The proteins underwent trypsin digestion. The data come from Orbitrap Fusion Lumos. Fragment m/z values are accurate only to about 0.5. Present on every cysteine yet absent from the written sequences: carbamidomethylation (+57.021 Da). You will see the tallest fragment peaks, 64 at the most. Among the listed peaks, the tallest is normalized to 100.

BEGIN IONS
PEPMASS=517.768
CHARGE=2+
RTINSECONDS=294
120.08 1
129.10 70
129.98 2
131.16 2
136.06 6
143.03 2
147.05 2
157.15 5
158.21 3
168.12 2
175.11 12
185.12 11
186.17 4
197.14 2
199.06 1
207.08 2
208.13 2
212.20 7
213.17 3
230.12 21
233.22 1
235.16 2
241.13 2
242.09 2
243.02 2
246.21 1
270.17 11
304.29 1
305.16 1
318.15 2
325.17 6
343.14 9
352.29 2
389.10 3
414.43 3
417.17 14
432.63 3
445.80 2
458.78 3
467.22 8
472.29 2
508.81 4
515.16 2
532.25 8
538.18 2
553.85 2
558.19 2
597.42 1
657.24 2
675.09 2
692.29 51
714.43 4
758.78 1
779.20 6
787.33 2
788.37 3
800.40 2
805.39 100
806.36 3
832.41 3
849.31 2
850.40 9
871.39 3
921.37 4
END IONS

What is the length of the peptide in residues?
8 residues long.

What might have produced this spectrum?
1) TKLCDLER: 99%

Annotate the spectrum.
175.11 -> y1, 417.17 -> y3, 532.25 -> y4, 692.29 -> y5, 805.39 -> y6, 467.22 -> y7++, 230.12 -> b2, 343.14 -> b3, 157.15 -> y1-H2O, 787.33 -> y6-H2O, 788.37 -> y6-NH3, 212.20 -> b2-H2O, 325.17 -> b3-H2O, 714.43 -> b6-NH3, 832.41 -> a7, 508.81 -> parent-H2O++, 806.36 -> y6 13C

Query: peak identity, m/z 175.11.
What appears at m/z 175.11 is y1, namely the last residue (R), charge 1+.

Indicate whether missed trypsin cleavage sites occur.
Missed after K2; count 1.